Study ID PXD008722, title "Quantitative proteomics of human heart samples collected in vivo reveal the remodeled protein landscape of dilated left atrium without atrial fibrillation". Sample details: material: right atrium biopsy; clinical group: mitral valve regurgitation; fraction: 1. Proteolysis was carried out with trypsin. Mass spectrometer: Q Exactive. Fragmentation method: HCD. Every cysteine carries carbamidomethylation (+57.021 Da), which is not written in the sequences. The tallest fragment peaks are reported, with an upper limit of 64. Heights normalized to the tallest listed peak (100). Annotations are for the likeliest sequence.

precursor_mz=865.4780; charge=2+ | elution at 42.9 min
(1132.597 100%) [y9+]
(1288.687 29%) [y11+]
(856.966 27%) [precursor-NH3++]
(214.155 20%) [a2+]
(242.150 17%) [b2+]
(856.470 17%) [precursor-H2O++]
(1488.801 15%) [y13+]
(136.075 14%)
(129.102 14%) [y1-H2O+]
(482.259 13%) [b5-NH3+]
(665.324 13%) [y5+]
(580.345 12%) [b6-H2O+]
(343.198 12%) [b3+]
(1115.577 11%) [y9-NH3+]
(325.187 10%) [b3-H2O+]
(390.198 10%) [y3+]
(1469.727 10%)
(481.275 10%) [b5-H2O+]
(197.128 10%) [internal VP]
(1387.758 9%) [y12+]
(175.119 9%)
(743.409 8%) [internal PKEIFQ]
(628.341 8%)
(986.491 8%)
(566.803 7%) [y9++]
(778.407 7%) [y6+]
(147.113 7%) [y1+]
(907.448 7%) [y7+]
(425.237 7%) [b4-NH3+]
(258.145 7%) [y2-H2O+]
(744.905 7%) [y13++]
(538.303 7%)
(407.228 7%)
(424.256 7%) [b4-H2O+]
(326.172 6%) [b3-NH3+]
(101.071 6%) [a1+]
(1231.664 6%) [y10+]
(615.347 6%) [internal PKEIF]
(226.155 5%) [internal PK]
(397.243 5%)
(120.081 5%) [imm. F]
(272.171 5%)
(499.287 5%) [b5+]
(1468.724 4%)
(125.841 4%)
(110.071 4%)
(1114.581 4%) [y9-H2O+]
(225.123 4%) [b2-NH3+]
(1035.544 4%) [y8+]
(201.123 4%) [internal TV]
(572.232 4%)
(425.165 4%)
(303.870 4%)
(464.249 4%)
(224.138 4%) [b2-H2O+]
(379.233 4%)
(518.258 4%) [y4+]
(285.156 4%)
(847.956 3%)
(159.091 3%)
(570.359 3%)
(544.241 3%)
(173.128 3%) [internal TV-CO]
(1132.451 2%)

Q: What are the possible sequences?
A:
1) QLTVGVPKEIFQNEK [very high, 99%]

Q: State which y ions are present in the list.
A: y1, y3, y4, y5, y6, y7, y8, y9, y10, y11, y12 and y13.

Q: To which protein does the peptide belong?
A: NAD(P) transhydrogenase, mitochondrial (NNT, Q13423), residues 56 to 70.